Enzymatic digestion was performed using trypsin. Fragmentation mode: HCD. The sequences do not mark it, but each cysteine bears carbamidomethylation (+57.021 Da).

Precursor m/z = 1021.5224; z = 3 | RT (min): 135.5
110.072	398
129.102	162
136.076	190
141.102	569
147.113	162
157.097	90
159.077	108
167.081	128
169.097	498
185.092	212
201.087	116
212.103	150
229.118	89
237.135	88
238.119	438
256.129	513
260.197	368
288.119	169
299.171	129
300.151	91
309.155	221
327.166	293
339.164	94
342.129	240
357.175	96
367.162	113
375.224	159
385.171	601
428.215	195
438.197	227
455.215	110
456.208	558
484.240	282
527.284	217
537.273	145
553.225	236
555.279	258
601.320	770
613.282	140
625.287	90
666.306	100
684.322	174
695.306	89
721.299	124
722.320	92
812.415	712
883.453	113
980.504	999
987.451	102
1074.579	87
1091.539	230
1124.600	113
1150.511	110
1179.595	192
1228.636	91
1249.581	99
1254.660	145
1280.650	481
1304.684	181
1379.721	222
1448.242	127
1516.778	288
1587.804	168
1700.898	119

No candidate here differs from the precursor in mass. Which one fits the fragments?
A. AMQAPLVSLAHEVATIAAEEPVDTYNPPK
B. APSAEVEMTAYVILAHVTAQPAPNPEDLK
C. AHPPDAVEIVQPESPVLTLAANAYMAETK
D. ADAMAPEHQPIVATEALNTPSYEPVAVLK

B, peptide APSAEVEMTAYVILAHVTAQPAPNPEDLK. Series b and y, matched ions: 1 for A, 23 for B, 2 for C and 2 for D.

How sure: 0.99
Peak labels: 110.072 (H immonium) | 129.102 (y1-H2O) | 136.076 (Y immonium) | 141.102 (a2) | 147.113 (y1) | 157.097 (internal PS-CO) | 159.077 (internal SA) | 167.081 (internal PS-H2O) | 169.097 (b2) | 185.092 (internal PS) | 201.087 (internal AE) | 212.103 (internal PN) | 229.118 (internal EV) | 237.135 (internal HV) | 238.119 (b3-H2O) | 256.129 (b3) | 260.197 (y2) | 288.119 (internal SAE) | 299.171 (a4) | 309.155 (b4-H2O) | 327.166 (b4) | 342.129 (internal PED) | 375.224 (y3) | 385.171 (internal PSAE) | 428.215 (a5) | 438.197 (b5-H2O) | 455.215 (internal PEDL) | 456.208 (b5) | 484.240 (internal PSAEV) | 527.284 (a6) | 537.273 (b6-H2O) | 553.225 (internal PNPED) | 555.279 (b6) | 601.320 (y5) | 613.282 (internal PSAEVE) | 666.306 (b7-H2O) | 684.322 (b7) | 812.415 (y7) | 883.453 (y8) | 980.504 (y9) | 987.451 (b10) | 1091.539 (y10-NH3) | 1124.600 (y21 2+) | 1150.511 (b11) | 1179.595 (y11) | 1249.581 (b12) | 1280.650 (y12) | 1379.721 (y13) | 1516.778 (y14) | 1587.804 (y15) | 1700.898 (y16)